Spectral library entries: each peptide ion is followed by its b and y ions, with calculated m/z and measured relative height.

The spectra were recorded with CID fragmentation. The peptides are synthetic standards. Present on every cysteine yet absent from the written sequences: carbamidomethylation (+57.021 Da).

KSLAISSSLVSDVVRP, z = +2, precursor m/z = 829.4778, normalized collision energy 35
272.172, 39 [y2]
329.218, 22 [b3]
371.240, 28 [y3]
400.255, 42 [b4]
444.263, 5 [b9 2+]
470.309, 166 [y4]
486.280, 12 [y9 2+]
513.340, 139 [b5]
537.314, 7 [b11 2+]
573.312, 17 [y11 2+]
585.336, 70 [y5]
594.827, 21 [b12 2+]
600.372, 57 [b6]
644.361, 15 [b13 2+]
665.372, 23 [y13 2+]
672.367, 228 [y6]
687.404, 60 [b7]
693.896, 17 [b14 2+]
721.914, 83 [y14 2+]
765.430, 70 [y15 2+]
771.436, 999 [y7]
771.946, 999 [b15 2+]
774.436, 93 [b8]
884.520, 101 [y8]
887.520, 95 [b9]
971.552, 161 [y9]
986.588, 137 [b10]
1058.584, 220 [y10]
1073.620, 44 [b11]
1145.616, 616 [y11]
1188.647, 125 [b12]
1258.700, 179 [y12]
1287.715, 19 [b13]
1329.737, 103 [y13]
1386.784, 60 [b14]
1442.821, 54 [y14]
1529.853, 69 [y15]
1542.885, 20 [b15]

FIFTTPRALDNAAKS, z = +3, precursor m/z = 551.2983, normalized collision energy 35
234.145, 26 [y2]
261.160, 114 [b2]
303.148, 1 [y6 2+]
305.182, 2 [y3]
359.690, 1 [y7 2+]
376.219, 7 [y4]
395.209, 2 [y8 2+]
408.228, 16 [b3]
432.242, 2 [b7 2+]
467.761, 4 [b8 2+]
473.259, 5 [y9 2+]
490.262, 21 [y5]
509.276, 10 [b4]
521.786, 40 [y10 2+]
572.309, 28 [y11 2+]
605.289, 5 [y6]
610.324, 5 [b5]
622.833, 92 [y12 2+]
638.838, 3 [b11 2+]
674.356, 5 [b12 2+]
696.367, 999 [y13 2+]
707.376, 1 [b6]
709.875, 4 [b13 2+]
718.373, 4 [y7]
752.910, 41 [y14 2+]
773.922, 6 [b14 2+]
789.410, 2 [y8]
945.511, 1 [y9]
1047.599, 1 [b9]
1143.612, 1 [y11]
1418.743, 1 [b13]

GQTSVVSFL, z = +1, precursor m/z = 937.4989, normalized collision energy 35
279.170, 5 [y2]
287.135, 13 [b3]
366.202, 11 [y3]
374.167, 15 [b4]
465.271, 40 [y4]
473.235, 109 [b5]
564.339, 34 [y5]
572.304, 279 [b6]
651.371, 31 [y6]
659.336, 205 [b7]
752.419, 113 [y7]
806.404, 999 [b8]
880.477, 1 [y8]

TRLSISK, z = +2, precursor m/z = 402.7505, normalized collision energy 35
147.113, 291 [y1]
229.640, 29 [b4 2+]
234.145, 330 [y2]
258.156, 72 [b2]
274.176, 101 [y5 2+]
286.182, 18 [b5 2+]
329.698, 65 [b6 2+]
347.229, 88 [y3]
352.227, 49 [y6 2+]
371.240, 99 [b3]
434.261, 43 [y4]
458.272, 270 [b4]
547.345, 158 [y5]
571.356, 948 [b5]
658.388, 999 [b6]
703.446, 6 [y6]

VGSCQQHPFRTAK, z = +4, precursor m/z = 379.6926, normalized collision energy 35
147.113, 5 [y1]
157.097, 33 [b2]
159.104, 3 [y4 3+]
160.102, 1 [y3 2+]
208.127, 1 [y5 3+]
218.150, 1 [y2]
238.153, 1 [y4 2+]
240.478, 5 [y6 3+]
244.129, 6 [b3]
286.164, 8 [y7 3+]
311.687, 4 [y5 2+]
319.198, 6 [y3]
328.851, 25 [y8 3+]
360.214, 110 [y6 2+]
371.537, 143 [y9 3+]
399.172, 8 [b7 2+]
404.160, 4 [b4]
424.880, 135 [y10 3+]
428.743, 50 [y7 2+]
433.540, 6 [b11 3+]
453.891, 461 [y11 3+]
457.219, 36 [b12 3+]
472.898, 999 [y12 3+]
475.299, 16 [y4]
492.772, 32 [y8 2+]
521.232, 4 [b9 2+]
532.218, 2 [b5]
556.802, 76 [y9 2+]
599.283, 1 [b10 2+]
622.367, 2 [y5]
636.817, 104 [y10 2+]
660.277, 3 [b6]
680.333, 4 [y11 2+]
708.844, 1 [y12 2+]
719.420, 7 [y6]
856.479, 1 [y7]

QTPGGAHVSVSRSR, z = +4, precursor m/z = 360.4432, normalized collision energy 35
131.579, 13 [y2 2+]
140.089, 310 [y3 3+]
169.100, 81 [y4 3+]
175.119, 999 [y1]
202.122, 111 [y5 3+]
209.630, 83 [y3 2+]
230.114, 449 [b2]
231.133, 61 [y6 3+]
262.151, 88 [y2]
264.156, 80 [y7 3+]
302.680, 762 [y5 2+]
325.156, 601 [b7 2+]
327.166, 705 [b3]
333.521, 249 [y9 3+]
374.690, 74 [b8 2+]
393.207, 54 [b12 3+]
395.730, 58 [y7 2+]
418.206, 57 [b9 2+]
418.252, 57 [y3]
422.218, 190 [b13 3+]
437.569, 358 [y13 3+]
441.209, 366 [b5]
464.260, 812 [y8 2+]
467.741, 69 [b10 2+]
499.778, 75 [y9 2+]
505.284, 39 [y4]
512.246, 17 [b6]
528.289, 340 [y10 2+]
556.800, 761 [y11 2+]
589.307, 10 [b12 2+]
604.353, 11 [y5]
605.326, 87 [y12 2+]
649.305, 2 [b7]
691.385, 26 [y6]
748.374, 1 [b8]
790.453, 3 [y7]

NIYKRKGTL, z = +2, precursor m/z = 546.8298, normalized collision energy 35
228.134, 168 [b2]
233.150, 12 [y2]
287.687, 6 [y5 2+]
290.171, 10 [y3]
351.735, 5 [y6 2+]
391.198, 123 [b3]
402.248, 145 [b6 2+]
418.266, 129 [y4]
430.759, 57 [b7 2+]
433.266, 999 [y7 2+]
481.283, 96 [b8 2+]
574.367, 169 [y5]
675.394, 49 [b5]
702.462, 405 [y6]
803.489, 55 [b6]
860.510, 13 [b7]
865.525, 867 [y7]

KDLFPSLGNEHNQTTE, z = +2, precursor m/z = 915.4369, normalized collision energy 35
350.156, 10 [y3]
357.213, 35 [b3]
429.740, 1 [b8 2+]
478.214, 8 [y4]
504.282, 264 [b4]
515.215, 1 [y9 2+]
551.282, 4 [b10 2+]
571.757, 1 [y10 2+]
592.257, 25 [y5]
601.334, 15 [b5]
615.273, 5 [y11 2+]
619.812, 12 [b11 2+]
663.800, 61 [y12 2+]
676.833, 58 [b12 2+]
688.366, 44 [b6]
729.316, 106 [y6]
737.334, 36 [y13 2+]
740.863, 275 [b13 2+]
791.386, 225 [b14 2+]
793.876, 32 [y14 2+]
801.451, 215 [b7]
841.910, 253 [b15 2+]
851.389, 42 [y15 2+]
858.359, 88 [y7]
858.472, 88 [b8]
972.402, 92 [y8]
972.515, 92 [b9]
1029.423, 289 [y9]
1101.557, 90 [b10]
1142.507, 90 [y10]
1229.539, 68 [y11]
1238.616, 150 [b11]
1326.592, 999 [y12]
1352.659, 87 [b12]
1473.661, 103 [y13]
1480.718, 21 [b13]
1581.766, 4 [b14]
1586.745, 44 [y14]
1682.813, 1 [b15]
1701.771, 24 [y15]

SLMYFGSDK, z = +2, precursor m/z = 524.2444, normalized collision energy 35
201.123, 241 [b2]
262.140, 7 [y2]
277.134, 1 [y5 2+]
332.164, 96 [b3]
349.172, 22 [y3]
406.193, 90 [y4]
424.186, 180 [y7 2+]
480.728, 27 [y8 2+]
495.227, 81 [b4]
553.262, 153 [y5]
642.296, 43 [b5]
699.317, 16 [b6]
716.325, 396 [y6]
786.349, 5 [b7]
847.365, 999 [y7]
901.376, 14 [b8]
960.450, 1 [y8]

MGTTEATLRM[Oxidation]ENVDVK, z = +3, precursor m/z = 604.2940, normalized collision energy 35
181.108, 4 [y3 2+]
189.069, 26 [b2]
246.181, 258 [y2]
287.663, 7 [y5 2+]
290.117, 33 [b3]
352.185, 19 [y6 2+]
361.208, 19 [y3]
391.165, 15 [b4]
460.277, 28 [y4]
481.242, 36 [b9 2+]
503.753, 104 [y8 2+]
520.207, 87 [b5]
554.760, 51 [b10 2+]
560.295, 112 [y9 2+]
574.320, 54 [y5]
610.819, 26 [y10 2+]
619.281, 10 [b11 2+]
646.337, 333 [y11 2+]
676.303, 27 [b12 2+]
692.292, 24 [b7]
703.362, 12 [y6]
710.859, 378 [y12 2+]
725.837, 43 [b13 2+]
761.383, 488 [y13 2+]
783.350, 315 [b14 2+]
805.376, 35 [b8]
811.906, 414 [y14 2+]
832.885, 70 [b15 2+]
840.417, 999 [y15 2+]
850.398, 37 [y7]
961.477, 7 [b9]
1006.499, 10 [y8]
1108.513, 7 [b10]
1119.583, 1 [y9]
1220.630, 1 [y10]
1237.555, 3 [b11]

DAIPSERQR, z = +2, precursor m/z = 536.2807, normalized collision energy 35
175.119, 18 [y1]
187.071, 21 [b2]
294.664, 2 [y4 2+]
300.155, 13 [b3]
303.178, 18 [y2]
338.180, 3 [y5 2+]
385.196, 1 [b7 2+]
386.707, 340 [y6 2+]
397.208, 2 [b4]
443.249, 60 [y7 2+]
459.279, 68 [y3]
478.767, 999 [y8 2+]
484.240, 2 [b5]
588.321, 2 [y4]
613.283, 7 [b6]
675.353, 11 [y5]
769.384, 9 [b7]
772.406, 114 [y6]
885.490, 1 [y7]
897.442, 16 [b8]

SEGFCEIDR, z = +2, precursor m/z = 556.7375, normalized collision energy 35
175.119, 29 [y1]
217.082, 206 [b2]
274.103, 106 [b3]
290.146, 104 [y2]
346.655, 39 [y5 2+]
403.230, 102 [y3]
420.189, 11 [y6 2+]
421.172, 126 [b4]
448.700, 107 [y7 2+]
513.221, 29 [y8 2+]
532.273, 169 [y4]
581.202, 34 [b5]
692.303, 595 [y5]
710.245, 28 [b6]
823.329, 47 [b7]
839.372, 107 [y6]
896.393, 999 [y7]
938.356, 46 [b8]

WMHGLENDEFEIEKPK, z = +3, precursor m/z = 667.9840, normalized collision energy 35
244.166, 62 [y2]
251.155, 2 [y4 2+]
256.607, 1 [b4 2+]
307.697, 18 [y5 2+]
313.149, 11 [b5 2+]
318.127, 32 [b2]
372.219, 101 [y6 2+]
372.261, 101 [y3]
445.753, 121 [y7 2+]
455.186, 106 [b3]
492.206, 49 [b8 2+]
501.303, 195 [y4]
510.274, 79 [y8 2+]
512.207, 10 [b4]
556.727, 112 [b9 2+]
567.787, 134 [y9 2+]
614.387, 256 [y5]
624.809, 82 [y10 2+]
625.292, 82 [b5]
630.261, 56 [b10 2+]
694.782, 61 [b11 2+]
743.430, 196 [y6]
745.872, 57 [y12 2+]
751.324, 43 [b12 2+]
754.334, 39 [b6]
774.383, 479 [y13 2+]
815.846, 27 [b13 2+]
842.912, 999 [y14 2+]
868.377, 22 [b7]
879.893, 15 [b14 2+]
890.498, 165 [y7]
908.433, 101 [y15 2+]
983.404, 56 [b8]
1019.541, 19 [y8]
1112.447, 90 [b9]
1134.568, 11 [y9]
1248.611, 8 [y10]
1259.515, 20 [b10]
1388.558, 21 [b11]
1490.737, 1 [y12]
1501.642, 7 [b12]
1547.759, 1 [y13]
1630.684, 5 [b13]

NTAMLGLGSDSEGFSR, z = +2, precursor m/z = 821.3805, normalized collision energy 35
262.151, 33 [y2]
287.135, 44 [b3]
409.219, 26 [y3]
418.175, 69 [b4]
466.241, 136 [y4]
471.202, 2 [y9 2+]
527.744, 1 [y10 2+]
531.260, 108 [b5]
556.254, 2 [y11 2+]
588.281, 56 [b6]
595.283, 62 [y5]
612.796, 16 [y12 2+]
678.317, 26 [y13 2+]
682.315, 110 [y6]
701.365, 216 [b7]
713.835, 105 [y14 2+]
758.387, 95 [b8]
764.359, 14 [y15 2+]
797.342, 127 [y7]
845.419, 42 [b9]
884.374, 286 [y8]
941.396, 999 [y9]
960.445, 69 [b10]
1047.478, 40 [b11]
1054.480, 202 [y10]
1111.501, 742 [y11]
1176.520, 78 [b12]
1224.585, 260 [y12]
1233.542, 31 [b13]
1355.626, 114 [y13]
1380.610, 105 [b14]
1426.663, 35 [y14]
1467.642, 31 [b15]